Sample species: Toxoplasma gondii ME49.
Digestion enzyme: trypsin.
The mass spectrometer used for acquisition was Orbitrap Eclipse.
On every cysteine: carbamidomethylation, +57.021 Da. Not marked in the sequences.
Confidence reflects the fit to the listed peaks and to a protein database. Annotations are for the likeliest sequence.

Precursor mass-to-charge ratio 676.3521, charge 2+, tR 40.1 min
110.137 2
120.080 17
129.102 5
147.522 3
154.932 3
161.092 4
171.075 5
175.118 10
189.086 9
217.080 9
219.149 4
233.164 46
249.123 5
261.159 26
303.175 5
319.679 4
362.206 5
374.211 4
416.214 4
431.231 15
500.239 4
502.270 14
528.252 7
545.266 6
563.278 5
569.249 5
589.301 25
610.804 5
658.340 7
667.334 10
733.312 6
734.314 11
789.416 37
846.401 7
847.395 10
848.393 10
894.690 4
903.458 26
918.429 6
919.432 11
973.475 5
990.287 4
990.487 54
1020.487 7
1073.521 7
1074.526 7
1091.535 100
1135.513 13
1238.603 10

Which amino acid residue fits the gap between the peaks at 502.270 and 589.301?
The step is 87.031; serine (S) has residue mass 87.032 and matches it.

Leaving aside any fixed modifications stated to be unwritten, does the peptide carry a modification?
None to report.

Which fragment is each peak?
y11 = 1091.535; y10 = 990.487; a2 = 233.164; y8 = 789.416; b2 = 261.159; y9 = 903.458; y6 = 589.301; immonium F = 120.080; y4 = 431.231; y5 = 502.270; y1 = 175.118; y12 = 1238.603; TS internal = 189.086; y11-H2O isotope = 1074.526; y11-H2O = 1073.521; b5-H2O = 545.266; b5 = 563.278; y12-H2O++ = 610.804; b3 = 362.206; TS-H2O internal = 171.075; FT internal = 249.123; y2 = 303.175; TSNL internal = 416.214; y3 = 374.211; TS-CO internal = 161.092

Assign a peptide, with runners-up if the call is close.
#1 IFTSNLSSAGAQR (prob. 99%)

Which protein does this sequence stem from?
Bystin protein (TGME49_238240, A0A125YTA8), residues 237 to 249.

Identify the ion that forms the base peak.
It is y11 at m/z 1091.535: the last 11 residues (TSNLSSAGAQR), charge 1+.

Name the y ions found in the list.
y1, y2, y3, y4, y5, y6, y8, y9, y10, y11 and y12.

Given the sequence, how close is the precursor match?
Since the calculated m/z is 676.3519, the error works out to +0.3 ppm.